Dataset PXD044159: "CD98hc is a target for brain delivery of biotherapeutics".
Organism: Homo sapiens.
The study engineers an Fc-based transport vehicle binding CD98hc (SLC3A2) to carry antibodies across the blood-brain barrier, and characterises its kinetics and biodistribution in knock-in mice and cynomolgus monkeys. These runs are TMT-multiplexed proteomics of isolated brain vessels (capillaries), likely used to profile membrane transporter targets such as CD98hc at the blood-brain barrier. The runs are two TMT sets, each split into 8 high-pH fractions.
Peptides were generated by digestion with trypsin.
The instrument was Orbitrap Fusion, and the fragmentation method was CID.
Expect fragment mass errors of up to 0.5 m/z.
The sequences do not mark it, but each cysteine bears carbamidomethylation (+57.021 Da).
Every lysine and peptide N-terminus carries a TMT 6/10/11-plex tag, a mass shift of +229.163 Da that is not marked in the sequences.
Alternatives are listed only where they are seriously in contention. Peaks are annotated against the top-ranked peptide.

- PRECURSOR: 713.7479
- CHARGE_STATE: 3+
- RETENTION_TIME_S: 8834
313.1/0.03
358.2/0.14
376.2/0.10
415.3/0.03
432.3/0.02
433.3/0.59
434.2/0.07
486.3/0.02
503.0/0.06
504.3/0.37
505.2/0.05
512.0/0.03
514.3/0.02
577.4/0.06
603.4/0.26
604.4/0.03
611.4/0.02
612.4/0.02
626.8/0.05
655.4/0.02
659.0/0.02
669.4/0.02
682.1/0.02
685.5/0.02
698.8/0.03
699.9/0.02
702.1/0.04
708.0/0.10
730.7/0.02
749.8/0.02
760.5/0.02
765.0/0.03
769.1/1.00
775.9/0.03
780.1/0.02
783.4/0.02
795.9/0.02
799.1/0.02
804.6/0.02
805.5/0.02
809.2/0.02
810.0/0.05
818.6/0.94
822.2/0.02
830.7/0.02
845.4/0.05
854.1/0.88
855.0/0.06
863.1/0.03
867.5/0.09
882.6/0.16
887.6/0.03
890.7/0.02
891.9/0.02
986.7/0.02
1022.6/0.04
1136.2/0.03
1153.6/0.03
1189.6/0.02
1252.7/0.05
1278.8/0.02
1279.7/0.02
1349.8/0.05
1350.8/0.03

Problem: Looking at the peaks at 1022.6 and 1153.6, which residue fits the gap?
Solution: Taking the difference yields 131.0, in agreement with methionine (M), residue mass 131.0.

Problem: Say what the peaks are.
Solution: 376.2 y1, 433.3 y2, 504.3 y3, 603.4 y4, 830.7 y6, 887.6 y7, 765.0 y14(2+), 358.2 b1, 611.4 b4, 1022.6 b9, 512.0 b9(2+), 1153.6 b10, 577.4 b10(2+), 1252.7 b11, 626.8 b11(2+), 769.1 b14(2+), 818.6 b15(2+), 854.1 b16(2+), 415.3 y2-H2O, 486.3 y3-H2O, 882.6 b17(2+) or y17-H2O(2+), 708.0 p-H2O(3+), 434.2 y2 13C, 505.2 y3 13C, 604.4 y4 13C

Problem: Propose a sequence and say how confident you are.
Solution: QPGVGPASVMVGNLVAGK
Assignment confidence: confident

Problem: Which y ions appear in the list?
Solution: y1, y2, y3, y4, y6, y7 and y14.

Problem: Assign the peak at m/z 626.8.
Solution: Peak m/z 626.8 -> b11(2+): the first 11 residues (QPGVGPASVMV), charge 2+.

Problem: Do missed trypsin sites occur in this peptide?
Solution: It has none.

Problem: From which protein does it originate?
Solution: Disco-interacting protein 2 homolog B (DIP2B, Q9P265), residues 949 to 966.